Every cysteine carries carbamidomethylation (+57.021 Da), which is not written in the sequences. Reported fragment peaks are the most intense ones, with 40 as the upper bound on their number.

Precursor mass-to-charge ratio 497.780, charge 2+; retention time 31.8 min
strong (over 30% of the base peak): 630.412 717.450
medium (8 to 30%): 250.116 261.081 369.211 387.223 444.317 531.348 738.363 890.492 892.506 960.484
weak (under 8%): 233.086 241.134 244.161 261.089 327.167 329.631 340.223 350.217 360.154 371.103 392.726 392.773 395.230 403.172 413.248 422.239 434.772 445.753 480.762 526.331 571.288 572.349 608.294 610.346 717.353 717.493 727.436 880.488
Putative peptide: NYSVSLALK (near certain, 99%)
Modifications: none | Bonds covered: 4 of 8 | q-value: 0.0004 | Source protein: TonB-dependent outer membrane channel HutA (hutA, A0A0H3CA06) | Protein positions: 724-732 | Precursor neutral mass: 993.545 Da
Marked peaks:
* 444.317 = y4
* 531.348 = y5
* 630.412 = y6
* 717.450 = y7
* 350.217 = y7-H2O(2+)
* 261.089 = b2-NH3
* 717.353 = b7-H2O
* 250.116 = a2
* 387.223 = int(SVSL)

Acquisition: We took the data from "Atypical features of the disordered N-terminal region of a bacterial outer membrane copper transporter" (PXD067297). Derived from Caulobacter vibrioides NA1000. Sample conditions: strain: NA1000; medium: PYE. Proteins were cut into peptides with trypsin. Data were collected on timsTOF Pro.